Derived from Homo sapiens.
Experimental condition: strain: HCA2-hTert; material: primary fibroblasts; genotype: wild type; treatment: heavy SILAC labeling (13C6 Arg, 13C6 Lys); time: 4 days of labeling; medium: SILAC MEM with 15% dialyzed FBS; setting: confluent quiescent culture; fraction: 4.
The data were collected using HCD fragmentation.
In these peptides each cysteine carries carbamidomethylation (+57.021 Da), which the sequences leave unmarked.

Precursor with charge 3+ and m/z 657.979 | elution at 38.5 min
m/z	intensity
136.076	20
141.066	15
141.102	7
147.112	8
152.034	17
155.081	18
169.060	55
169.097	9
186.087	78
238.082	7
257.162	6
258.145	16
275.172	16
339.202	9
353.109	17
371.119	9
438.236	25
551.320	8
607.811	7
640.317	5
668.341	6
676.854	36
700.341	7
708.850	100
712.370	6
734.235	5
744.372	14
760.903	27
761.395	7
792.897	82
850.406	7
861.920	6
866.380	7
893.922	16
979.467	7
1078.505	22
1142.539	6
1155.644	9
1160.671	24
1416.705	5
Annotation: y1 at 147.112, y2 at 275.172, y3 at 438.236, y4 at 551.320, y8 at 1078.505, y11 at 1416.705, y11++ at 708.850, y12++ at 744.372, y13++ at 792.897, y14++ at 850.406, y15++ at 893.922, b2 at 186.087, y2-H2O at 257.162, y2-NH3 at 258.145, y11-CH4SO++ at 676.854, y11-NH3++ at 700.341, y12-CH4SO++ at 712.370, y13-CH4SO++ at 760.903, b2-NH3 at 169.060, b4-NH3 at 371.119, int. PA-CO at 141.102, int. PA at 169.097, int. PLQ at 339.202, immonium Y at 136.076
Candidates, best first:
  GQSDPAPLQHQM[Oxidation]DIYQK, probability 99%
Modifications: oxidation on M12
Chemical formula: C84H130N24O29S
Calculated monoisotopic mass: 1970.9156 Da
Intensity explained: 78%
Protein's organism: Homo sapiens
Precursor neutral mass: 1970.915 Da
Order not shown by the fragments: G1-Q2, P7-Q9, H10-D13